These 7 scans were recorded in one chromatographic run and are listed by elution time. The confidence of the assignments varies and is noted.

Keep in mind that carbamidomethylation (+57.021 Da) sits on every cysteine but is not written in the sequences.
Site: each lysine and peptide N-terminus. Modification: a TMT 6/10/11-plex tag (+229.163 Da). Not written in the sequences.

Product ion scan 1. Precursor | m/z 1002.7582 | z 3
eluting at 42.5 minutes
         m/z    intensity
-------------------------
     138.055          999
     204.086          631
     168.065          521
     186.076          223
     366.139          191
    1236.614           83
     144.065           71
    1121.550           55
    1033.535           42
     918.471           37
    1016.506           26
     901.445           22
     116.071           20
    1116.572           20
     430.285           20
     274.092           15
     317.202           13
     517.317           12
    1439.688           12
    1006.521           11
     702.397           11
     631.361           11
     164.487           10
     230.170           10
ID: SISNATDP carrying about 1972 Da of N-glycan of unsettled composition, taking the precursor as the M+1 isotope peak (confidence 0.90)
Neutral mass: 3005.253 Da
Ions assigned:
138.055 ox HexNAc fragment
204.086 ox HexNAc
168.065 ox HexNAc-2H2O
186.076 ox HexNAc-H2O
366.139 ox HexHexNAc
1236.614 Y1
144.065 ox HexNAc fragment
1033.535 Y0
918.471 b7
901.445 b7-NH3
116.071 y1
430.285 b2
317.202 b1
517.317 b3
1439.688 Y2
702.397 b5
631.361 b4
230.170 intact tag

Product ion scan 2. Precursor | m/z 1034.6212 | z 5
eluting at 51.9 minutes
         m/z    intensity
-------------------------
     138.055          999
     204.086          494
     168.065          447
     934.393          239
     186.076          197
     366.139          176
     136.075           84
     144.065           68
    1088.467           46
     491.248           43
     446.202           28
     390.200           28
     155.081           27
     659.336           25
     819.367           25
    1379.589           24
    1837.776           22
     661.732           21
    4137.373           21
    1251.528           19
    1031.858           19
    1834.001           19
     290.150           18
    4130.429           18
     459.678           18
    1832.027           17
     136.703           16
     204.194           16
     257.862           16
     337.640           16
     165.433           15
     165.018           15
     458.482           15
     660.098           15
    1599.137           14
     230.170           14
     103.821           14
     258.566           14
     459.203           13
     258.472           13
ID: not identified
Neutral mass: 5168.070 Da

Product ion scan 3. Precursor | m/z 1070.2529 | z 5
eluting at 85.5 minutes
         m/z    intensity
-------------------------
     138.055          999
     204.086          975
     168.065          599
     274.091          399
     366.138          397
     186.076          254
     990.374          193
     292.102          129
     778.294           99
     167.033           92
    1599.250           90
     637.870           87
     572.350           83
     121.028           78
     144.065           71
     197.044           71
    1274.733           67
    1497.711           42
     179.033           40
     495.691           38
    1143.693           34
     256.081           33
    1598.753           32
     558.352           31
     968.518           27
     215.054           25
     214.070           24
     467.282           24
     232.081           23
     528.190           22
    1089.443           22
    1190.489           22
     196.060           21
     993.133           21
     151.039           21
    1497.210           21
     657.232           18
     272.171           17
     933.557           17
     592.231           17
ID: KVSCPIMPCSNATVPDGECCPR with an N-glycan of about 2353 Da, composition not settled, taking the precursor as the M+1 isotope peak (confidence 0.90)
Neutral mass: 5346.228 Da
Ions assigned:
138.055 ox HexNAc fragment
204.086 ox HexNAc
168.065 ox HexNAc-2H2O
366.138 ox HexHexNAc
186.076 ox HexNAc-H2O
990.374 y8
778.294 y6
1599.250 Y1++ iso1
637.870 b7++
572.350 b6++
144.065 ox HexNAc fragment
1274.733 b7
1497.711 Y0++ iso1
495.691 y8++
1143.693 b6
1598.753 Y1++
467.282 b4++
528.190 ox Hex2HexNAc
1089.443 y9
1190.489 y10
1497.210 Y0++
272.171 y2
933.557 b4
592.231 y4

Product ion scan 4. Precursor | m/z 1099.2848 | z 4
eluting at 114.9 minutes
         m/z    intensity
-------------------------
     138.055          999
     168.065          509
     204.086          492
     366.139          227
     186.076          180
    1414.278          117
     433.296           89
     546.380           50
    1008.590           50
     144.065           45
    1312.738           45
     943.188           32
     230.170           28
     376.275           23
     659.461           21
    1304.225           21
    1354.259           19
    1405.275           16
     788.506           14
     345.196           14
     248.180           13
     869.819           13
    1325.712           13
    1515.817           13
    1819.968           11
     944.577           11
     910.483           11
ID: DIKEAGNITTDGYEILGK, glycosylated (about 1769 Da of glycan, composition uncertain), taking the precursor as the M+1 isotope peak (confidence 0.90)
Neutral mass: 4393.110 Da
Ions assigned:
138.055 ox HexNAc fragment
168.065 ox HexNAc-2H2O
204.086 ox HexNAc
366.139 ox HexHexNAc
186.076 ox HexNAc-H2O
1414.278 Y1++
433.296 y2
546.380 y3
1008.590 y7
144.065 ox HexNAc fragment
1312.738 Y0++
943.188 Y1+++
230.170 intact tag
376.275 y1
659.461 y4
788.506 y5
345.196 b1
1325.712 y10
1515.817 Y2++
944.577 b4
910.483 b13-NH3++

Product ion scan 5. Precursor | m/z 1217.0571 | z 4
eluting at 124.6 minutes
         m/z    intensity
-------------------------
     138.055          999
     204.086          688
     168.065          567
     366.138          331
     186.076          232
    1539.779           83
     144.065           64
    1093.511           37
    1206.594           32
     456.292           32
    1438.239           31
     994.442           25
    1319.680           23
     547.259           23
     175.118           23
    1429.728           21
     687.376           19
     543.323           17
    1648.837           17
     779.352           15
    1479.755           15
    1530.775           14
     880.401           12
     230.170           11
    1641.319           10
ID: GCSSSATNVLLTLDNNVVN[Glycan:HexNAc5Hex6]GSSPAIR selected as M+2 (confidence 0.90)
Calculated monoisotopic mass: 4862.1846 Da
Neutral mass: 4864.199 Da (M+2 peak)
Ions assigned:
138.055 ox HexNAc fragment
204.086 ox HexNAc
168.065 ox HexNAc-2H2O
366.138 ox HexHexNAc
186.076 ox HexNAc-H2O
1539.779 y15-NH3
144.065 ox HexNAc fragment
1093.511 b9
1206.594 b10
456.292 y4
1438.239 Y0++
994.442 b8
1319.680 b11
175.118 y1
687.376 y7
543.323 y5
1648.837 b14
779.352 b6
880.401 b7
230.170 intact tag
1641.319 Y2++

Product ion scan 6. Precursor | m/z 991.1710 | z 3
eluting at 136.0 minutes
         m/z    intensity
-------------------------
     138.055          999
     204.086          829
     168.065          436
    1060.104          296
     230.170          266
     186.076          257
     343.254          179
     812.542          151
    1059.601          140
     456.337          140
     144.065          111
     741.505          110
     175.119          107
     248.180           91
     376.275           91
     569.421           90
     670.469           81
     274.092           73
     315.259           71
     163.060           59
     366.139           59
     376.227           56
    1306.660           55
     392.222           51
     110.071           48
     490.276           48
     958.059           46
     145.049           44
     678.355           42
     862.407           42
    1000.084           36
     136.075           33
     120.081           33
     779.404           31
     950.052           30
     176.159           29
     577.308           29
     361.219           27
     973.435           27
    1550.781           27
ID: LLLTAAPNLTTSPAFR plus an N-glycan near 1054 Da; its composition is open, taking the precursor as the M+2 isotope peak (confidence 0.90)
Neutral mass: 2970.491 Da
Ions assigned:
138.055 ox HexNAc fragment
204.086 ox HexNAc
168.065 ox HexNAc-2H2O
1060.104 Y1++ iso1
230.170 intact tag
186.076 ox HexNAc-H2O
343.254 b1
812.542 b6
1059.601 Y1++
456.337 b2
144.065 ox HexNAc fragment
741.505 b5
175.119 y1
569.421 b3
670.469 b4
315.259 a1
366.139 ox HexHexNAc
490.276 y4
958.059 Y0++
678.355 y6
120.081 immonium F
779.404 y7
577.308 y5

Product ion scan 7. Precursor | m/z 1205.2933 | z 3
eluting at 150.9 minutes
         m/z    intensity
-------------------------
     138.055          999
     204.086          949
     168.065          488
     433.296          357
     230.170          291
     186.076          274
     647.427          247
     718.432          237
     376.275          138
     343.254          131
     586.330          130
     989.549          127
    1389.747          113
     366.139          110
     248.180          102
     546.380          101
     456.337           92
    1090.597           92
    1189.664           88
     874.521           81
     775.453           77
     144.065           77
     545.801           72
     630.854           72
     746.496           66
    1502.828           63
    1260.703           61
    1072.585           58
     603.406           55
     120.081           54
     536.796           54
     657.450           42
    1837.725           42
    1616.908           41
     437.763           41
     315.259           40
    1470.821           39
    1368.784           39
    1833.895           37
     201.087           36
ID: no confident match
Neutral mass: 3612.858 Da

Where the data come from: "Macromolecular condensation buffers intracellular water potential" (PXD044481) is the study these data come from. Derived from Mus musculus. Sample conditions: material: primary lung fibroblasts; tmt channels: control, hypoosmotic, hyperosmotic, low temperature, high temperature (duplicates) mixed in one run. Protease for the digest: trypsin. Setup: Q Exactive, HCD.